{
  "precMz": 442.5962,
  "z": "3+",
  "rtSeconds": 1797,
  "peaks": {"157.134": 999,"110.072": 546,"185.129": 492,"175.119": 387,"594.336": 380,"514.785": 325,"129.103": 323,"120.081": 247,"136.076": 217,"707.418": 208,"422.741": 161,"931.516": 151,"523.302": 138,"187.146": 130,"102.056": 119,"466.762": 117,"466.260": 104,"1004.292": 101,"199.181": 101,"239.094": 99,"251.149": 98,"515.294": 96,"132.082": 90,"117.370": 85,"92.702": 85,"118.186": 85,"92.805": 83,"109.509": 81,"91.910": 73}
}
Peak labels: a2 = 157.134, Imm-H = 110.072, b2 = 185.129, y1 = 175.119, y5 = 594.336, y9^2+ = 514.785, Imm-Y = 136.076, y6 = 707.418, y7^2+ = 422.741, y8 = 931.516, y4 = 523.302, y8^2+ 13C = 466.762, y8^2+ = 466.260, int(HL) = 251.149
Peptide: AIIPSHLAYGKR (confidence 0.99)
PTMs: none | Formula: C61H100N18O15 | Error: +3.9 ppm | Explained intensity: 71% | Bond coverage: 8 of 11 | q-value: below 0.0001 | Protein: Peptidyl-prolyl cis-trans isomerase FKBP11 (FKBP11, Q9NYL4) | Location: 111-122 | Organism: Homo sapiens | Precursor neutral mass: 1324.767 Da | Stretches of unproven order: A1-I2, Y9-K11

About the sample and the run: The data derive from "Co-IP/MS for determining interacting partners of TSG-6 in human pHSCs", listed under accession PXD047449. This one is from Homo sapiens. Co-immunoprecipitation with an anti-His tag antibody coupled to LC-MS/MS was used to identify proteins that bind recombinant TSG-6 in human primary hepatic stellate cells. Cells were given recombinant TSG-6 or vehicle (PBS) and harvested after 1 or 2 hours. Serum-starved human primary hepatic stellate cells treated with 20 ng/ml His-tagged recombinant TSG-6 or PBS; lysates immunoprecipitated with anti-His, protein A/G beads, SDS-PAGE; nanoLC C18 reversed-phase, Orbitrap Exploris 240 data-dependent MS/MS. Conditions of this sample: material: primary hepatic stellate cells; treatment: vehicle (PBS); time: 2 h; extract: anti-His tag co-immunoprecipitation. Digested with trypsin. Fragmentation | HCD.